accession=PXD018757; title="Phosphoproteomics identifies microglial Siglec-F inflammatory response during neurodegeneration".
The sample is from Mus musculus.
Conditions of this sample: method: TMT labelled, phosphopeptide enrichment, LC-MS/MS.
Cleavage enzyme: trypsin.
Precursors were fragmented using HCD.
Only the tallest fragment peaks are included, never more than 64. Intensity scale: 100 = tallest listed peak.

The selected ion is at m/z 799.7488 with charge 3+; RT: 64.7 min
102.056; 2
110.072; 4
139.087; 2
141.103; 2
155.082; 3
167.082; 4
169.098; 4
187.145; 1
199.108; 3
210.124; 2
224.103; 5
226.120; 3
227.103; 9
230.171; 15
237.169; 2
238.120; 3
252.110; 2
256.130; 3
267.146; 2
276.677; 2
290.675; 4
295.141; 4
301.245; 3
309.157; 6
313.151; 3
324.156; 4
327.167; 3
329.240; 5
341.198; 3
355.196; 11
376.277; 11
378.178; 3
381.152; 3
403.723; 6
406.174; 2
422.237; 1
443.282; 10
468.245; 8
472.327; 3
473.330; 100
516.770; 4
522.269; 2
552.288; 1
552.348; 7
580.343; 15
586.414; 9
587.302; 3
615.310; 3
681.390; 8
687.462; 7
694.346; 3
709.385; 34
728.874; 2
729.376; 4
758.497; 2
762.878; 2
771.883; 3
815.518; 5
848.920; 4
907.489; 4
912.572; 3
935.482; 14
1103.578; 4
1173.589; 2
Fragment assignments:
- imm(E), 102.056
- imm(H), 110.072
- int. PA-CO, 141.103
- int. PG, 155.082
- int. PA, 169.098
- int. EP-CO, 199.108
- int. PGA, 226.120
- int. EP, 227.103
- cleaved tag, 230.171
- y2^2+, 237.169
- int. ASP-H2O, 238.120
- int. NH, 252.110
- int. ASP, 256.130
- b3^2+, 290.675
- a1, 301.245
- int. GASP, 313.151
- int. PEP, 324.156
- int. PGAT, 327.167
- b1, 329.240
- b4^2+, 355.196
- y1, 376.277
- int. NHE, 381.152
- b5^2+, 403.723
- b2, 443.282
- b6^2+, 468.245
- y2, 473.330
- b7^2+, 516.770
- b8^2+, 552.288
- a3, 552.348
- b3, 580.343
- y3, 586.414
- b10-H3PO4^2+, 615.310
- a4, 681.390
- y4, 687.462
- b12-H3PO4^2+, 694.346
- b4, 709.385
- y5, 758.497
- y6, 815.518
- a6, 907.489
- y7, 912.572
- b6, 935.482
- b8, 1103.578
Likeliest peptide: (tmt)-VNHEPEPAS(ph)GASPGATIPK(tmt) [toss-up]; (tmt)-VNHEPEPASGAS(ph)PGATIPK(tmt) [toss-up]
The site of the modification is ambiguous.
From protein: Myc box-dependent-interacting protein 1 (Bin1, O08539)
Residues: 313-331